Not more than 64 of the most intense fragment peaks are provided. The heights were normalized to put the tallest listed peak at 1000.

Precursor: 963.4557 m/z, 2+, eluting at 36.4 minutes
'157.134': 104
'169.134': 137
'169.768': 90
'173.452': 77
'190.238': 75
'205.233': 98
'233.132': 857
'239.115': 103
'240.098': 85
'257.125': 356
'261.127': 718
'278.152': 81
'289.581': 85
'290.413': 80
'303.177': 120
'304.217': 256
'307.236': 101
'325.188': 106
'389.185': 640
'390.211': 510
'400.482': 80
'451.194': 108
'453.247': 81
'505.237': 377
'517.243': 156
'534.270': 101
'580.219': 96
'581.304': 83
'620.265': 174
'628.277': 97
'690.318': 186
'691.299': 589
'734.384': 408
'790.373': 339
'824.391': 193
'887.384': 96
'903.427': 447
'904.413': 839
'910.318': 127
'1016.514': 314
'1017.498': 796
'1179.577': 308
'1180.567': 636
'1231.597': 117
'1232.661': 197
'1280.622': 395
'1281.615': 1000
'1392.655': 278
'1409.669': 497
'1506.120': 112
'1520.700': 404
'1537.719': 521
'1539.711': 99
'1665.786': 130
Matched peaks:
* 233.132 = a2
* 257.125 = QQ internal
* 261.127 = b2
* 303.177 = y3
* 325.188 = b3-CH4SO
* 389.185 = b3
* 390.211 = y4
* 453.247 = b4-CH4SO
* 505.237 = y5
* 517.243 = b4
* 581.304 = b5-CH4SO
* 620.265 = y6
* 628.277 = b5-NH3
* 691.299 = y7
* 790.373 = y8
* 824.391 = y15-H2O++
* 887.384 = y9-NH3
* 904.413 = y9
* 1017.498 = y10
* 1180.567 = y11
* 1281.615 = y12
* 1392.655 = y13-NH3
* 1409.669 = y13
* 1520.700 = y14-NH3
* 1537.719 = y14
* 1665.786 = y15
Rank 1: M(ox)IQQQTYLNVADN(deam)SGAR (near certain)
PTMs: oxidation on M1 and deamidation on N13
Elemental formula: C79H128N24O30S
Monoisotopic mass: 1924.8949 Da
Share of listed intensity explained: 70%
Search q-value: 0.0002
Precursor neutral mass: 1924.897 Da
Stretches of unproven order: M1-I2, G15-R17

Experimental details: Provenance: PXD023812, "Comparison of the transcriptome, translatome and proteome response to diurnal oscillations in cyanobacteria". Species of origin: Synechocystis sp. PCC 6803 substr. GT-I. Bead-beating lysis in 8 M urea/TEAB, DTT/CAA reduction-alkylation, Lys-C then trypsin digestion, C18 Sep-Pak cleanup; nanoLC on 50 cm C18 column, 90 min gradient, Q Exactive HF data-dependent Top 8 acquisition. Sample details: strain: PCC 6803 substrain GT-I; material: cells; medium: BG-11; setting: turbidostat photobioreactor, artificial day-night light regime, 7% CO2. Proteins were proteolysed with trypsin. Instrument: Q Exactive HF (fragmentation by HCD).